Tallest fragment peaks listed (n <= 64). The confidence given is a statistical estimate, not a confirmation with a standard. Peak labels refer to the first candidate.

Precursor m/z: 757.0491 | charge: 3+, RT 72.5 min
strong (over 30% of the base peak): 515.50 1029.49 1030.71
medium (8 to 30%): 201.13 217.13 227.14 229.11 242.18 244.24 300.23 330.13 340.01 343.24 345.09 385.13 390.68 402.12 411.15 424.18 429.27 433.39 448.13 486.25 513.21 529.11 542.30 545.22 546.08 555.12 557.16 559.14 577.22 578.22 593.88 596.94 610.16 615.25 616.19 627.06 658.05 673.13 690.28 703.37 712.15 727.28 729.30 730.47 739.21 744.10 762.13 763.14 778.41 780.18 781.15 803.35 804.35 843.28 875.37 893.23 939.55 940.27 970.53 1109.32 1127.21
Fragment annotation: y4 at 448.13, y5 at 577.22, y6 at 690.28, y7 at 803.35, y7^2 at 402.12, y9 at 1029.49, y9^2 at 515.50, y11^2 at 615.25, b8 at 780.18, b9 at 893.23, y3-NH3 at 330.13, b8-H2O at 762.13, b11-H2O at 1109.32, b11-H2O^2 at 555.12, b8 M+1 at 781.15
Sequence: QSGSASDM(+15.99)IFSIPELIETLSK
Assignment confidence: very likely
Alternative assignments: none close
Modifications: oxidation on M8 | Calculated mass: 2268.1195 Da | Mass error: +2.6 ppm | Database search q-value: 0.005 | Species: Bacillus subtilis | Measured neutral mass: 2268.125 Da | Order not fixed by the main ion series: Q1-M8, S11-I12, P13-E14, T18-K21

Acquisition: Material from Bacillus subtilis subsp. subtilis NCIB 3610 = ATCC 6051 = DSM 10 was analysed. The sample: strain: NCIB 3610; material: pellicle biofilm cells; time: 28 h. Digested with trypsin. Precursor fragmentation: HCD. Fragment tolerance: 0.5 m/z.